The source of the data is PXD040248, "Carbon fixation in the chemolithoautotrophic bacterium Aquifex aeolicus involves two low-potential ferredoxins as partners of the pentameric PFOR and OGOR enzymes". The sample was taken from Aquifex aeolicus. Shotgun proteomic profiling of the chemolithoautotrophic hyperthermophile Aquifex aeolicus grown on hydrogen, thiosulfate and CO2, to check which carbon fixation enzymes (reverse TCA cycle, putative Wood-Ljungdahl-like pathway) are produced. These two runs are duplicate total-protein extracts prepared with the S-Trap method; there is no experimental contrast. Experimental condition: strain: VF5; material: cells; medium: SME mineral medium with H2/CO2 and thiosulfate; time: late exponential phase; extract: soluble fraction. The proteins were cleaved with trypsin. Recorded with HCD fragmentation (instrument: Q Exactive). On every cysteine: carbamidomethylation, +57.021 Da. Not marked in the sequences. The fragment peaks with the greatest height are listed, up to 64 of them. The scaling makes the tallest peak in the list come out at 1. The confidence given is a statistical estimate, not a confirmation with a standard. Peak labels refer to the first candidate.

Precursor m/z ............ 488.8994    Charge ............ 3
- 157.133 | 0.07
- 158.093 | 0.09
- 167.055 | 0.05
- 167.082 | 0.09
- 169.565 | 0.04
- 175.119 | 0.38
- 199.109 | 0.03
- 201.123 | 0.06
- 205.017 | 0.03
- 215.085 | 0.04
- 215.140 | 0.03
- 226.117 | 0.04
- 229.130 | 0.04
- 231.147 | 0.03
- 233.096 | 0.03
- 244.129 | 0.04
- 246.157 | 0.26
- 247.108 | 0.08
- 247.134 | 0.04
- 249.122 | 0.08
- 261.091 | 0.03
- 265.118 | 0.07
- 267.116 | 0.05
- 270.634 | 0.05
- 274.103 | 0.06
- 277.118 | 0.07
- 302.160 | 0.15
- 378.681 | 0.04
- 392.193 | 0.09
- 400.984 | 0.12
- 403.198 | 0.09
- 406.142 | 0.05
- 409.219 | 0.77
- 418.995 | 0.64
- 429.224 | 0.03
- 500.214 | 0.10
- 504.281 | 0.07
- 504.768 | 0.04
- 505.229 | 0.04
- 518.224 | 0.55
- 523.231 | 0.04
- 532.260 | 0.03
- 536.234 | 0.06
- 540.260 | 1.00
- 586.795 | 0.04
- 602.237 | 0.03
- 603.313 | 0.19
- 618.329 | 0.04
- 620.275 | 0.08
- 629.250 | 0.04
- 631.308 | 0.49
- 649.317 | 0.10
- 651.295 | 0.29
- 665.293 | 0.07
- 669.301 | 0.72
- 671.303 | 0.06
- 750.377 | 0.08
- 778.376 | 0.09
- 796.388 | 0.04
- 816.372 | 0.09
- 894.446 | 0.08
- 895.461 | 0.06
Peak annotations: 540.260 y(4)+, 409.219 y(3)+, 669.301 y(5)+, 518.224 b(4)-H2O+, 631.308 b(5)-H2O+, 175.119 y(1)+, 651.295 y(5)-H2O+, 246.157 y(2)+, 649.317 b(5)+, 816.372 y(6)+, 392.193 y(3)-NH3+, 778.376 b(6)-H2O+, 403.198 b(3)-H2O+, 158.093 y(1)-NH3+, 249.122 FE-CO internal, 265.118 a(2)+, 504.281 KDIF internal, 277.118 FE internal, 536.234 b(4)+, 270.634 y(4)++, 796.388 b(6)+, 586.795 y(9)++, 229.130 y(2)-NH3+, 523.231 y(4)-NH3+, 505.229 DIFE internal, 244.129 KD internal, 261.091 EM internal, 233.096 EM-CO internal
Top hit: EYKDIFEMYAR
Estimated probability: 0.99
Could also be: none
Molecular formula: C67H97N15O20S | Theoretical neutral mass: 1463.6755 Da | Backbone bonds with an ion: 8 of 10 | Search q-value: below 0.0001 | Precursor neutral mass: 1463.676 Da